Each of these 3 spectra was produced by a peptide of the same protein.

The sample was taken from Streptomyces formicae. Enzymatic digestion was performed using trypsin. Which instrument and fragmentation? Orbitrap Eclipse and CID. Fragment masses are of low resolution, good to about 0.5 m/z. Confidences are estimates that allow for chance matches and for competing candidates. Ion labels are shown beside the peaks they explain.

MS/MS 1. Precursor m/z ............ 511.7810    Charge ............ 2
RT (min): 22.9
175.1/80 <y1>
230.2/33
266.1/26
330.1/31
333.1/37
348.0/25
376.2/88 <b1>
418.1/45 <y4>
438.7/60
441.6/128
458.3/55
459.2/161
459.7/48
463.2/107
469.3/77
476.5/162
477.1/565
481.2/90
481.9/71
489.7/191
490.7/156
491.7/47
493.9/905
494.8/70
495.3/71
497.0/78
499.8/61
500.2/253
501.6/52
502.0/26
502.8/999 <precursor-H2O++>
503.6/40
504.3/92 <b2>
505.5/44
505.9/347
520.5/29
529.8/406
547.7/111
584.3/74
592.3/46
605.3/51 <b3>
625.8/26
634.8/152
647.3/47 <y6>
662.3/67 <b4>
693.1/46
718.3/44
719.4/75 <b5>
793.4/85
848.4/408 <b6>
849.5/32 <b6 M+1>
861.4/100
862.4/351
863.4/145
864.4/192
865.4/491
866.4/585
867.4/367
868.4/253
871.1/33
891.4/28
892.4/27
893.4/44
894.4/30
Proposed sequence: [+304.2071]-AQTGGER (95%)

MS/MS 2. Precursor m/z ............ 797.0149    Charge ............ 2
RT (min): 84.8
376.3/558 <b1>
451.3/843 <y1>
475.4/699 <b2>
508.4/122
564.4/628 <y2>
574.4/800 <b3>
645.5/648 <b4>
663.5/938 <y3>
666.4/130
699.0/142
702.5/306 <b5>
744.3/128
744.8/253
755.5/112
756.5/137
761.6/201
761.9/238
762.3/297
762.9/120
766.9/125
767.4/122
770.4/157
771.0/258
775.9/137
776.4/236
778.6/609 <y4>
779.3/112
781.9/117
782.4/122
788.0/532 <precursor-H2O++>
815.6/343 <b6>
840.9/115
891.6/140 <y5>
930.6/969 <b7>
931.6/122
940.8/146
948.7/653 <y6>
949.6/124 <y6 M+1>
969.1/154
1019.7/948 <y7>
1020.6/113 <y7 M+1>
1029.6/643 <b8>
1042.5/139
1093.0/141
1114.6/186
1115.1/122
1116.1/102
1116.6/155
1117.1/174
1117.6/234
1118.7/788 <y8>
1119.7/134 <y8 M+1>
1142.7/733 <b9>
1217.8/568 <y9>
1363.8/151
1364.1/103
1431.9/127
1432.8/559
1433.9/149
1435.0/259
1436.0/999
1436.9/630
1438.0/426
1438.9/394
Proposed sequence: [+304.2071]-AVVAGIDVLK[+304.2071] (99%)

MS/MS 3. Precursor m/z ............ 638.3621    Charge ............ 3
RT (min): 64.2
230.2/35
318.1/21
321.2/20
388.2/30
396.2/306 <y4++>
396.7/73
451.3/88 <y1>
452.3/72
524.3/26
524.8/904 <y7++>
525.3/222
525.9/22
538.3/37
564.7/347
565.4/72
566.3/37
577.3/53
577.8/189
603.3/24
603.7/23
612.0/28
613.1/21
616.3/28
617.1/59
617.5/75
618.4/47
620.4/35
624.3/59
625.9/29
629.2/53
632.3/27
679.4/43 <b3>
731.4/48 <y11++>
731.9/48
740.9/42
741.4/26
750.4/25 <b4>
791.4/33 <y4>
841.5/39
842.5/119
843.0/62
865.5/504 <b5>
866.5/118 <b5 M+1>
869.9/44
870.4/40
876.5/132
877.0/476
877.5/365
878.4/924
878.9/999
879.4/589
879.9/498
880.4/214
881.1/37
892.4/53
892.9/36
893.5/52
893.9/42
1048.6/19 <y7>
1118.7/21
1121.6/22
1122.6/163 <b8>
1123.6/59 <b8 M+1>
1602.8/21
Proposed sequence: [+304.2071]-FNLADAADRPSK[+304.2071] (99%)

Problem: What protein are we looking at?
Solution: ABC-type xenobiotic transporter (KY5_5100, A0A291QEY0).

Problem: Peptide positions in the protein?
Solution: AVVAGIDVLK (61-70), FNLADAADRPSK (123-134), AQTGGER (224-230).

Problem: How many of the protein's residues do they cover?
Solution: Of the 335 residues in the protein, the peptides cover 29, or 9%.